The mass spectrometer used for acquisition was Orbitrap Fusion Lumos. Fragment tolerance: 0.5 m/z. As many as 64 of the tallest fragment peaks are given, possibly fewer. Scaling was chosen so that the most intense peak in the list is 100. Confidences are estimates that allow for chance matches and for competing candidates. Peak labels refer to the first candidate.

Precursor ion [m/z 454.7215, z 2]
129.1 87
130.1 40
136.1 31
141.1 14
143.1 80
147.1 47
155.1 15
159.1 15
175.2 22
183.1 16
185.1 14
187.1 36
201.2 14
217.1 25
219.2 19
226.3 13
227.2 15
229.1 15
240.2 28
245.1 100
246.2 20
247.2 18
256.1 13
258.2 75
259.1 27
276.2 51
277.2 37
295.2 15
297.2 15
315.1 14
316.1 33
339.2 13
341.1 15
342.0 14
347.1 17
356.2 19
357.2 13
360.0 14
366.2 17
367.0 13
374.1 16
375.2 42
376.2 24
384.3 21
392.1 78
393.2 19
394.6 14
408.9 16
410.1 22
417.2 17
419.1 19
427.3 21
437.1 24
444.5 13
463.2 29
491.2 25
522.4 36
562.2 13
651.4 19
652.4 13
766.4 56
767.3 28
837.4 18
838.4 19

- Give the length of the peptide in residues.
  Number of residues: 8.

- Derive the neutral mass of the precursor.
  907.428 Da, i.e. (m/z − 1.00728) × 2.

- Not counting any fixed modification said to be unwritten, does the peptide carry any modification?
  Yes. On the peptide: acetylation on K8.

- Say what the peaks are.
  276.2	y2
375.2	y3
392.1	b3
463.2	b4
258.2	y2-H2O
374.1	b3-H2O
393.2	b3 iso1

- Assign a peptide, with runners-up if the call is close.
  EFDAAVSK(ac)
Estimated probability: 95%

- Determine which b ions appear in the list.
  b3 and b4.